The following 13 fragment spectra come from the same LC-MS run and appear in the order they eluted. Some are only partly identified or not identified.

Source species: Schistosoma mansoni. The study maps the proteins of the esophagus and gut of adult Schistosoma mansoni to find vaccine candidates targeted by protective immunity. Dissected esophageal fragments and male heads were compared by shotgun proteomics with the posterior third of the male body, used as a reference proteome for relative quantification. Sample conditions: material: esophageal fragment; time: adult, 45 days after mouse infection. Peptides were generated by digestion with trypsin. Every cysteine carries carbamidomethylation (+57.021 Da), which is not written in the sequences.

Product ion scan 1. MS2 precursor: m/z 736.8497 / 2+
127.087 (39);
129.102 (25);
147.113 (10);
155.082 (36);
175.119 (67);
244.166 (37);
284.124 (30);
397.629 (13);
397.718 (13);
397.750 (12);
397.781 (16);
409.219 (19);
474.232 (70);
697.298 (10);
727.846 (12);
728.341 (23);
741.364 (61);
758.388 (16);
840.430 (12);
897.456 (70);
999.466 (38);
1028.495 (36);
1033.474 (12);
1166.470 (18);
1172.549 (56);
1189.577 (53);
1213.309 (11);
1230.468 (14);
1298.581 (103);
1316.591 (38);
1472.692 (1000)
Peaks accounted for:
m/z 175.119: y1+ +R
m/z 474.232: y4+ +P[+15.9949]GE
m/z 758.388: y7+ +AGR
m/z 1189.577: y12+
m/z 155.082: b2+ +GP
m/z 284.124: b3+ +E
m/z 999.466: b11+
m/z 1298.581: b14+ +P[+15.9949]GE
m/z 741.364: y7-NH3+
m/z 840.430: y8-NH3+
m/z 897.456: y9-NH3+
m/z 1028.495: y10-NH3+
m/z 1172.549: y12-NH3+
m/z 697.298: b8-H2O+
m/z 127.087: a2+
m/z 727.846: p-H2O++
m/z 728.341: p-NH3++
m/z 1472.692: p+
Top hit: GPEGSMGVAGRP[+15.9949]GER (prob. 90%)
PTMs: oxidation on P12
Chemical formula: C58H97N21O22S
Theoretical neutral mass: 1471.6838 Da
Precursor mass error: +0.7 ppm
Measured neutral mass: 1471.685 Da

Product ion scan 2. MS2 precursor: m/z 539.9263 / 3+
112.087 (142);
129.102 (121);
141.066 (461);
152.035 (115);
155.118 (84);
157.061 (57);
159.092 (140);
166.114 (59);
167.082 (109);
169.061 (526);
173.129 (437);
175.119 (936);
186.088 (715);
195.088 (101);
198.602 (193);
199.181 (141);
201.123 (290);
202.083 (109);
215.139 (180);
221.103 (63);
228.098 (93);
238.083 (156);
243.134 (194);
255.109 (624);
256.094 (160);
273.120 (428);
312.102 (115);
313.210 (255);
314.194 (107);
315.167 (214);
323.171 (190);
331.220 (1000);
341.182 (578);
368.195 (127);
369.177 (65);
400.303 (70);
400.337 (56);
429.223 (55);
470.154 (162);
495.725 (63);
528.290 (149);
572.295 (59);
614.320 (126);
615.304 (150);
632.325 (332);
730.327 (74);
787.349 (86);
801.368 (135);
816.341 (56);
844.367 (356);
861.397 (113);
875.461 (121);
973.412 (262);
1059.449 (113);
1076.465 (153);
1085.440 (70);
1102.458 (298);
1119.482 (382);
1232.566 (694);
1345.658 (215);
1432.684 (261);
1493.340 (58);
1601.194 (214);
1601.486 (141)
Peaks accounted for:
m/z 175.119: y1+ +R
m/z 331.220: y2+ +R
m/z 166.114: y2++
m/z 632.325: y4+ +WD
m/z 861.397: y7+ +GGD
m/z 495.725: y8++ +E
m/z 1119.482: y9+ +E
m/z 1232.566: y10+ +I
m/z 1345.658: y11+ +L
m/z 1432.684: y12+ +S
m/z 186.088: b2+ +AN
m/z 273.120: b3+ +S
m/z 313.210: y2-H2O+
m/z 314.194: y2-NH3+
m/z 429.223: y3-NH3+
m/z 614.320: y4-H2O+
m/z 615.304: y4-NH3+
m/z 730.327: y5-NH3+
m/z 787.349: y6-NH3+
m/z 844.367: y7-NH3+
m/z 973.412: y8-NH3+
m/z 1102.458: y9-NH3+
m/z 169.061: b2-NH3+
m/z 255.109: b3-H2O+
m/z 256.094: b3-NH3+
m/z 368.195: b4-H2O+
m/z 369.177: b4-NH3+
m/z 173.129: int(SL-CO)
m/z 201.123: int(SL)
m/z 202.083: int(NS)
m/z 215.139: int(IE-CO)
m/z 243.134: int(IE)
m/z 315.167: int(NSL)
m/z 112.087: Imm-R-NH3
m/z 159.092: Imm-W
Top hit: ANSLIEEGGDWDRR (prob. 99%)
PTMs: none
Chemical formula: C67H104N22O25
Theoretical neutral mass: 1616.7543 Da
Precursor mass error: +1.7 ppm
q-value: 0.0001
Measured neutral mass: 1616.757 Da

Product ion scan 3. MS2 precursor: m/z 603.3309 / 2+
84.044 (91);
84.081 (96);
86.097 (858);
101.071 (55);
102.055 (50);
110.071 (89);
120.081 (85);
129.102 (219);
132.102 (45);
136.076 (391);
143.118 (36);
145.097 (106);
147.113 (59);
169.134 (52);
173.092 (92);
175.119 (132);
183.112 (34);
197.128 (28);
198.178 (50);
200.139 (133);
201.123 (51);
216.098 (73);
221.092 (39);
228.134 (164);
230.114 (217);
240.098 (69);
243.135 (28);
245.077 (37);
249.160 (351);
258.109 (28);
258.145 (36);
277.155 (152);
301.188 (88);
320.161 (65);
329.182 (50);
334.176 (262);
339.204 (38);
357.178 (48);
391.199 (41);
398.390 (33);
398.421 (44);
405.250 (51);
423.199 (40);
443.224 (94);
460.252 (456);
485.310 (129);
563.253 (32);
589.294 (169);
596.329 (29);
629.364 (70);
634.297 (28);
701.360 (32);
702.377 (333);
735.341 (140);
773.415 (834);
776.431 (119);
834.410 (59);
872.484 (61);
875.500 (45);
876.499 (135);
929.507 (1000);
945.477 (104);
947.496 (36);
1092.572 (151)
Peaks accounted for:
m/z 175.119: y1+ +R
m/z 460.252: y4+ +PST
m/z 589.294: y5+ +E
m/z 702.377: y6+ +I
m/z 773.415: y7+ +A
m/z 872.484: y8+ +V
m/z 929.507: y9+ +G
m/z 1092.572: y10+ +Y
m/z 277.155: b2+ +IY
m/z 334.176: b3+ +G
m/z 443.224: y4-NH3+
m/z 249.160: a2+
m/z 221.092: int(YG)
m/z 228.134: int(GVA)
m/z 243.135: int(IE)
m/z 320.161: int(YGV)
m/z 391.199: int(YGVA)
m/z 84.044: Imm-E-H2O
m/z 86.097: Imm-L/I
m/z 102.055: Imm-E
m/z 136.076: Imm-Y
Top hit: IYGVAIEPSTR (prob. 99%)
PTMs: none
Chemical formula: C54H88N14O17
Theoretical neutral mass: 1204.6452 Da
Precursor mass error: +1.7 ppm
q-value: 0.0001
Measured neutral mass: 1204.647 Da
Probable second peptide in the scan: TAGVVFGSPIQK, charge 2, m/z 602.34; its peaks: y1+ 147.113, b2+ 173.092, b3+ 230.114, b4+ 329.182, y4+ 485.310, y6+ 629.364, y7+ 776.431, y8+ 875.500

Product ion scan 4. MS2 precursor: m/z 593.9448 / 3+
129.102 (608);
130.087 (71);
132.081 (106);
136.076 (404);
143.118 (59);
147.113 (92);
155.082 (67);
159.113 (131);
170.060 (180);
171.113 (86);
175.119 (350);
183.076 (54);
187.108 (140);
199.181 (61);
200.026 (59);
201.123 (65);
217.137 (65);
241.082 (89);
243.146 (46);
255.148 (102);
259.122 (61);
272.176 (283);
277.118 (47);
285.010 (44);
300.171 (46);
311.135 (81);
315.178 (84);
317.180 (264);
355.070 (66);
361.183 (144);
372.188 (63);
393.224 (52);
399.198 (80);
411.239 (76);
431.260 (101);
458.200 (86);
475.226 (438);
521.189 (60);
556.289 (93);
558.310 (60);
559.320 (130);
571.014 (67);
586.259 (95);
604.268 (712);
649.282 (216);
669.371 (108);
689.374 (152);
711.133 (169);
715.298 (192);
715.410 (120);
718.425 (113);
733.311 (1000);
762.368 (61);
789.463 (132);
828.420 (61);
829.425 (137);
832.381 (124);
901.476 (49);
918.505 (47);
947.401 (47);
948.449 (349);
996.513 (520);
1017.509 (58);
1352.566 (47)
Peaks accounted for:
m/z 175.119: y1+ +R
m/z 361.183: y3+ +GE
m/z 475.226: y4+ +N
m/z 604.268: y5+ +E
m/z 733.311: y6+ +E
m/z 832.381: y7+ +V
m/z 947.401: y8+ +D
m/z 1352.566: y11+ +FEE
m/z 300.171: b2+ +WI
m/z 948.449: b7+
m/z 458.200: y4-NH3+
m/z 586.259: y5-H2O+
m/z 715.298: y6-H2O+
m/z 411.239: b3-NH3+
m/z 558.310: b4-NH3+
m/z 272.176: a2+
m/z 277.118: int(FE)
m/z 521.189: int(FEED)
Top hit: WIKFEEDVEENGER (prob. 99%)
PTMs: none
Chemical formula: C78H114N20O28
Theoretical neutral mass: 1778.8111 Da
Precursor mass error: +0.8 ppm
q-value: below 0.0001
Measured neutral mass: 1778.813 Da

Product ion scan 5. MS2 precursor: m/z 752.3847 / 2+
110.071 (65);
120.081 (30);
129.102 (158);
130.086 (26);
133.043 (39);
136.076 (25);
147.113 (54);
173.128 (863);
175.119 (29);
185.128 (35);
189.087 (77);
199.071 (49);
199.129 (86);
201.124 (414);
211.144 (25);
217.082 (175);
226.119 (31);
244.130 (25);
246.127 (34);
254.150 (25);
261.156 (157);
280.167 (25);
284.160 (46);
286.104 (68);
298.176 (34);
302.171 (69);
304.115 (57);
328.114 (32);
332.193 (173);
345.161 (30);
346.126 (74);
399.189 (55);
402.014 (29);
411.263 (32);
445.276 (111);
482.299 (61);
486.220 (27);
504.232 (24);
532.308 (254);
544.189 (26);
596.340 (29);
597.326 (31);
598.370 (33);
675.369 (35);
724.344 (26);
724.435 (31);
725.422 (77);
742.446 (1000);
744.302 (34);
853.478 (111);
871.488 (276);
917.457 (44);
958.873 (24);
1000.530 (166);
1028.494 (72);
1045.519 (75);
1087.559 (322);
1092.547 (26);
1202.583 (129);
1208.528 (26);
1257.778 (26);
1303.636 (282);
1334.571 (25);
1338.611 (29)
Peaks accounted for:
m/z 147.113: y1+ +K
m/z 261.156: y2+ +N
m/z 332.193: y3+ +A
m/z 445.276: y4+ +L
m/z 532.308: y5+ +S
m/z 742.446: y7+ +PL
m/z 871.488: y8+ +E
m/z 1000.530: y9+ +E
m/z 1087.559: y10+ +S
m/z 1202.583: y11+ +D
m/z 1303.636: y12+ +T
m/z 201.124: b2+ +SL
m/z 302.171: b3+ +T
m/z 504.232: b5+ +DS
m/z 129.102: y1-H2O+
m/z 130.086: y1-NH3+
m/z 244.130: y2-NH3+
m/z 724.435: y7-H2O+
m/z 725.422: y7-NH3+
m/z 853.478: y8-H2O+
m/z 284.160: b3-H2O+
m/z 399.189: b4-H2O+
m/z 486.220: b5-H2O+
m/z 744.302: b7-H2O+
m/z 173.128: a2+
m/z 185.128: int(LA)
m/z 189.087: int(TD-CO)
m/z 199.071: int(TD-H2O)
m/z 211.144: int(PL)
m/z 217.082: int(TD)
m/z 280.167: int(PLS-H2O)
m/z 286.104: int(TDS-H2O)
m/z 298.176: int(PLS)
m/z 304.115: int(TDS)
m/z 328.114: int(SEE-H2O)
m/z 346.126: int(SEE)
m/z 411.263: int(PLSL)
m/z 482.299: int(PLSLA)
m/z 596.340: int(PLSLAN)
Top hit: SLTDSEEPLSLANK (prob. 99%)
PTMs: none
Chemical formula: C63H106N16O26
Theoretical neutral mass: 1502.7464 Da
Precursor mass error: +5.6 ppm
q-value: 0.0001
Measured neutral mass: 1502.755 Da

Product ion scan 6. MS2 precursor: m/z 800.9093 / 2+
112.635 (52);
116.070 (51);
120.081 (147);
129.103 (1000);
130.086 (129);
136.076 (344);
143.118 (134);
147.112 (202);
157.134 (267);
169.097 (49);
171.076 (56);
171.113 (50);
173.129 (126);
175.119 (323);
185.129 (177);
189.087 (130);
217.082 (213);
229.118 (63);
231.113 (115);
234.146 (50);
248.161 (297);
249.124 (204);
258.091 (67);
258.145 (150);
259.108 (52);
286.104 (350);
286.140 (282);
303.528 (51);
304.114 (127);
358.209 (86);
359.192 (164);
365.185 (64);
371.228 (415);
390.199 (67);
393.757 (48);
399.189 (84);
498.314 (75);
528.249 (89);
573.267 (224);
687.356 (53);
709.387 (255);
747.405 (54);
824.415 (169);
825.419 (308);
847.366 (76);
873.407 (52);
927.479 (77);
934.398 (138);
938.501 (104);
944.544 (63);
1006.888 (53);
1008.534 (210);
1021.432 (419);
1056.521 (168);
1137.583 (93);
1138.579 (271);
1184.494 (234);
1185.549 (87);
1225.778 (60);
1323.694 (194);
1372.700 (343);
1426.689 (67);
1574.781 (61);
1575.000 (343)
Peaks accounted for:
m/z 175.119: y1+ +R
m/z 1372.700: y11+
m/z 229.118: b2+ +LD
m/z 286.140: b3+ +G
m/z 1426.689: b12+
m/z 498.314: y4-NH3+
m/z 927.479: y7-NH3+
m/z 1056.521: y8-NH3+
m/z 258.145: a3+
Top hit: LDGIEENWEALRR (prob. 90%)
PTMs: none
Chemical formula: C69H109N21O23
Theoretical neutral mass: 1599.8005 Da
Precursor mass error: +2.2 ppm
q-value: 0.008
Measured neutral mass: 1599.804 Da
Probable second peptide in the scan: SESLYSSGDFYMSK, charge 2, m/z 800.85; its peaks: y1+ 147.112, b2+ 217.082, y2+ 234.146, b3+ 304.114, y3+ 365.185, y4+ 528.249, y7+ 847.366, y8+ 934.398, y9+ 1021.432, y10+ 1184.494

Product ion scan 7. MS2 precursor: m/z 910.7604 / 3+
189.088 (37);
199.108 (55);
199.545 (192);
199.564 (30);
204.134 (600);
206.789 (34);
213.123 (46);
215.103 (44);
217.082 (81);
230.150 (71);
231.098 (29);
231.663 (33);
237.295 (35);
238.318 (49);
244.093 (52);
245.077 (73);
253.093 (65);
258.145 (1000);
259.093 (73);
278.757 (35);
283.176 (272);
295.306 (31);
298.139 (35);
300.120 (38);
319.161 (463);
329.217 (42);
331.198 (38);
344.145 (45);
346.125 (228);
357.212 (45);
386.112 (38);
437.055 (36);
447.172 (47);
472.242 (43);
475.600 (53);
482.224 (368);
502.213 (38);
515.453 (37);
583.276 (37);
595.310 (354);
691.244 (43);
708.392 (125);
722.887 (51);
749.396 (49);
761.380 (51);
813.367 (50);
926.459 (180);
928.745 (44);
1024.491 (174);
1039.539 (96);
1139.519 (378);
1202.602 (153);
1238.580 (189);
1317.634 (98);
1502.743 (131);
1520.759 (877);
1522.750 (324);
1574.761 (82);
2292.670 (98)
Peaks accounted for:
m/z 204.134: y2+ +GK
m/z 319.161: y3+ +D
m/z 482.224: y4+ +Y
m/z 595.310: y5+ +L
m/z 708.392: y6+ +I
m/z 1024.491: y9+ +NSD
m/z 1139.519: y10+ +D
m/z 1238.580: y11+ +V
m/z 1520.759: y14+ +PGK
m/z 258.145: b3+ +SGI
m/z 357.212: b4+ +V
m/z 472.242: b5+ +D
m/z 1502.743: y14-H2O+
m/z 583.276: b6-H2O+
m/z 230.150: a3+
m/z 329.217: a4+
m/z 189.088: int(TS)
m/z 215.103: int(VD)
m/z 217.082: int(SE)
m/z 231.098: int(ET)
m/z 245.077: int(DE)
m/z 259.093: int(EE)
m/z 283.176: int(PGK)
m/z 344.145: int(VDE)
m/z 346.125: int(DET)
m/z 447.172: int(ETSE)
Top hit: SGIVDETSEEYPGKVDNSDILYDGK (prob. 99%)
PTMs: none
Chemical formula: C117H180N28O47
Theoretical neutral mass: 2729.2556 Da
Precursor mass error: +1.4 ppm
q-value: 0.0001
Measured neutral mass: 2729.259 Da

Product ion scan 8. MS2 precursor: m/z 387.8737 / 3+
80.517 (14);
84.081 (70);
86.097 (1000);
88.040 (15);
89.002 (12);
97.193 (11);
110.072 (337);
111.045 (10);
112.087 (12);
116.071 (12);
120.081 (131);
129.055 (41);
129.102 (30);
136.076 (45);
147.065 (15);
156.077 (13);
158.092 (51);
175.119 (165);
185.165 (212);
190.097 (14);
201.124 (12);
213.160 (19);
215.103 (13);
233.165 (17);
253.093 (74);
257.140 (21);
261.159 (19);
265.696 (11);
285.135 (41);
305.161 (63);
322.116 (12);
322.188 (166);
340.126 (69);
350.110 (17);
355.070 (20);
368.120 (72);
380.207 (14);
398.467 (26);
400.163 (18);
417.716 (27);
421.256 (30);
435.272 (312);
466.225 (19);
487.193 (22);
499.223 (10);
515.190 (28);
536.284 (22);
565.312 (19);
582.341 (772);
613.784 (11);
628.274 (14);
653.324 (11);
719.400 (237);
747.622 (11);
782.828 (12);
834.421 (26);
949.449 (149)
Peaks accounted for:
m/z 175.119: y1+ +R
m/z 834.421: y7+
m/z 417.716: y7++
m/z 949.449: y8+ +D
m/z 213.160: b2+ +LV
m/z 158.092: y1-NH3+
m/z 466.225: y8-H2O++
m/z 185.165: a2+
m/z 86.097: Imm-L/I
m/z 88.040: Imm-D
m/z 112.087: Imm-R-NH3
Top hit: LVDLTTSQER (prob. 55%)
Measured neutral mass: 1160.599 Da

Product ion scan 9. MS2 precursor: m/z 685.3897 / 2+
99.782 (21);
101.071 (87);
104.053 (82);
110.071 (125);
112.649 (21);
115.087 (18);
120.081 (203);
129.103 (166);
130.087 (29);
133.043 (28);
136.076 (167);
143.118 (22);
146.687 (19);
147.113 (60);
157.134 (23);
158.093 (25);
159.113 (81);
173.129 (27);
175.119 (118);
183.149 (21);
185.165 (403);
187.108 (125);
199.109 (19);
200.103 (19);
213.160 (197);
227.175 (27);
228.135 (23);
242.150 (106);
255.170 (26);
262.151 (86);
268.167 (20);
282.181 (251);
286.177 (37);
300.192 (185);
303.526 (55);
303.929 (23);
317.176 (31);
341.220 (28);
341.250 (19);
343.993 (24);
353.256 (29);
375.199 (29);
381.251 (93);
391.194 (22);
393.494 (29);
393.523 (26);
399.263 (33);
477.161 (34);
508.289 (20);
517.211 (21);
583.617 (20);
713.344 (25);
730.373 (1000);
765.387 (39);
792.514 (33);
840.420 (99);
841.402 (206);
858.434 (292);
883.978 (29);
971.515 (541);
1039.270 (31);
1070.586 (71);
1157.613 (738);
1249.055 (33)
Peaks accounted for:
m/z 175.119: y1+ +R
m/z 262.151: y2+ +S
m/z 391.194: y3+ +E
m/z 730.373: y6+ +PLE
m/z 858.434: y7+ +Q
m/z 971.515: y8+ +L
m/z 1070.586: y9+ +V
m/z 1157.613: y10+ +S
m/z 213.160: b2+ +IV
m/z 300.192: b3+ +S
m/z 399.263: b4+ +V
m/z 158.093: y1-NH3+
m/z 713.344: y6-NH3+
m/z 840.420: y7-H2O+
m/z 841.402: y7-NH3+
m/z 282.181: b3-H2O+
m/z 381.251: b4-H2O+
m/z 185.165: a2+
m/z 159.113: int(VS-CO)
m/z 187.108: int(VS)
m/z 242.150: int(LQ)
m/z 268.167: int(VSV-H2O)
m/z 286.177: int(VSV)
m/z 341.220: int(VLQ)
m/z 101.071: Imm-Q
Top hit: IVSVLQPLEESR (prob. 99%)
PTMs: none
Chemical formula: C60H104N16O20
Theoretical neutral mass: 1368.7613 Da
Precursor mass error: +2.6 ppm
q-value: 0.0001
Measured neutral mass: 1368.765 Da

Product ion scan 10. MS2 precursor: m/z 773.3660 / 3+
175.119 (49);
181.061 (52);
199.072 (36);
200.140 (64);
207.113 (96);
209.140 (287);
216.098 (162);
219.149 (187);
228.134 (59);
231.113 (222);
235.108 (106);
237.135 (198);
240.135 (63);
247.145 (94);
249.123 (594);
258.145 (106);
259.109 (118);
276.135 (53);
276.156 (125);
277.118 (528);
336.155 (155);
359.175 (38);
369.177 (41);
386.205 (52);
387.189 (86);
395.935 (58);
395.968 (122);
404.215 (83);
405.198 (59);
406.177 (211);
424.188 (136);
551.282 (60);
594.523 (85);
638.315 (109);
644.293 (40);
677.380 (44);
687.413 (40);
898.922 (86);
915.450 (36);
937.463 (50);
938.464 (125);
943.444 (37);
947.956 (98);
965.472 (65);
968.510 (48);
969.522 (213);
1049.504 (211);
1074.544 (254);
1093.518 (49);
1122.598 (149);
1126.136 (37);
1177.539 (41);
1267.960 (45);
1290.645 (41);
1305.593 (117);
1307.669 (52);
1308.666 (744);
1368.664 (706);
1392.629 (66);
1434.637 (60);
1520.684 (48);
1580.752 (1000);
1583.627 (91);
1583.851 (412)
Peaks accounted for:
m/z 276.156: y2+ +EK
m/z 404.215: y3+ +Q
m/z 551.282: y4+ +F
m/z 638.315: y5+ +S
m/z 1049.504: y8+ +PQW
m/z 1368.664: y10+ +YR
m/z 1580.752: y12+ +PD
m/z 947.956: y15++ +VSQ
m/z 277.118: b2+ +EF
m/z 424.188: b3+ +F
m/z 258.145: y2-H2O+
m/z 386.205: y3-H2O+
m/z 387.189: y3-NH3+
m/z 259.109: b2-H2O+
m/z 406.177: b3-H2O+
m/z 249.123: a2+
m/z 207.113: int(SF-CO)
m/z 216.098: int(SQ)
m/z 219.149: int(FV-CO)
m/z 235.108: int(SF)
m/z 247.145: int(FV)
m/z 276.135: int(FQ)
Top hit: EFFVSQPDYRPQWSFQEK (prob. 99%)
PTMs: none
Chemical formula: C109H148N26O31
Theoretical neutral mass: 2317.0804 Da
Precursor mass error: -1.8 ppm
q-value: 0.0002
Measured neutral mass: 2317.076 Da

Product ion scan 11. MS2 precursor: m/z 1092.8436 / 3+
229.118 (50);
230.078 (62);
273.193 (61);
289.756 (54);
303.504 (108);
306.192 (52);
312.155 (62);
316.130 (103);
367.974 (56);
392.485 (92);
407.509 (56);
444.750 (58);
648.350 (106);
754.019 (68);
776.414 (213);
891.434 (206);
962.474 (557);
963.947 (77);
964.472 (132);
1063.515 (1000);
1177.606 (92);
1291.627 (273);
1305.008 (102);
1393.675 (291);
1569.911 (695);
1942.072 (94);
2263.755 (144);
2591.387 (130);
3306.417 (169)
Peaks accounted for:
m/z 648.350: y5+
m/z 776.414: y6+ +Q
m/z 891.434: y7+ +D
m/z 962.474: y8+ +A
m/z 1063.515: y9+ +T
m/z 1291.627: y11+ +DL
m/z 229.118: int(DL)
Top hit: ALACFNLETKDDYDDLTDLTADQMQTLR (prob. 60%)
Measured neutral mass: 3275.509 Da

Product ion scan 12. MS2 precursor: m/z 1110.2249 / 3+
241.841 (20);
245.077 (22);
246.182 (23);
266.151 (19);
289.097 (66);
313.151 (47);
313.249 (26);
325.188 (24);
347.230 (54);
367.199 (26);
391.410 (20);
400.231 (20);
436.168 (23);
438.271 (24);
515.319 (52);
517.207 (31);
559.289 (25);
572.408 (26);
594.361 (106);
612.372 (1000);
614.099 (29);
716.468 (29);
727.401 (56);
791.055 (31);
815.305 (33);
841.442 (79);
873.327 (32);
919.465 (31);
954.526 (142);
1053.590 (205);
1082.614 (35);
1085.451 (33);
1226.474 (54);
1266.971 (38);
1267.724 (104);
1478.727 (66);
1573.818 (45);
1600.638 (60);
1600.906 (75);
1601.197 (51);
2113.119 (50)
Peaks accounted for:
m/z 246.182: y2+ +VK
m/z 347.230: y3+ +T
m/z 515.319: y5+ +PA
m/z 612.372: y6+ +P
m/z 727.401: y7+ +D
m/z 841.442: y8+ +N
m/z 954.526: y9+ +L
m/z 1053.590: y10+ +V
m/z 1267.724: y12+ +TI
m/z 289.097: b2+ +CQ
m/z 436.168: b3+ +F
m/z 815.305: b6+ +SEY
m/z 594.361: y6-H2O+
m/z 1226.474: b10-H2O+
m/z 266.151: int(PPA)
m/z 367.199: int(PPAT)
Top hit: CQFSEYQEATIGAAYLTQTIVLNDPPATVK (prob. 90%)
PTMs: only the fixed ones
Chemical formula: C148H230N36O49S
Theoretical neutral mass: 3327.6333 Da
Precursor mass error: +5.9 ppm
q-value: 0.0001
Measured neutral mass: 3327.653 Da

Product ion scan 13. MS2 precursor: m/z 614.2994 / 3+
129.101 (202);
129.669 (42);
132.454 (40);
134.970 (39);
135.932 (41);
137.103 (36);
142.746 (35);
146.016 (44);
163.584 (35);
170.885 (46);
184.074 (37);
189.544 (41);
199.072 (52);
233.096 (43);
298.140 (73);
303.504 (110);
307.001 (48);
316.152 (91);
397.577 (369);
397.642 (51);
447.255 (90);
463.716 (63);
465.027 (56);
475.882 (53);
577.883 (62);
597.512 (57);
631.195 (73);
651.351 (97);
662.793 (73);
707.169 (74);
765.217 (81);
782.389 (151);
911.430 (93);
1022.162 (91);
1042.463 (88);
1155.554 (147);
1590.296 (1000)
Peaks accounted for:
m/z 447.255: y4+
m/z 651.351: y6+ +GF
m/z 782.389: y7+ +M
m/z 911.430: y8+ +E
m/z 1042.463: y9+ +M
m/z 1155.554: y10+ +L
m/z 316.152: b3+ +[+42.0106]-SSV
m/z 129.101: y1-H2O+
m/z 199.072: b2-H2O+
m/z 298.140: b3-H2O+
Top hit: [+42.0106]-SSVLEQLMEMGFTQAK (prob. 90%)
PTMs: acetylation on the N-terminus
Chemical formula: C79H129N19O27S2
Theoretical neutral mass: 1839.8747 Da
Precursor mass error: +0.9 ppm
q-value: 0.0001
Measured neutral mass: 1839.876 Da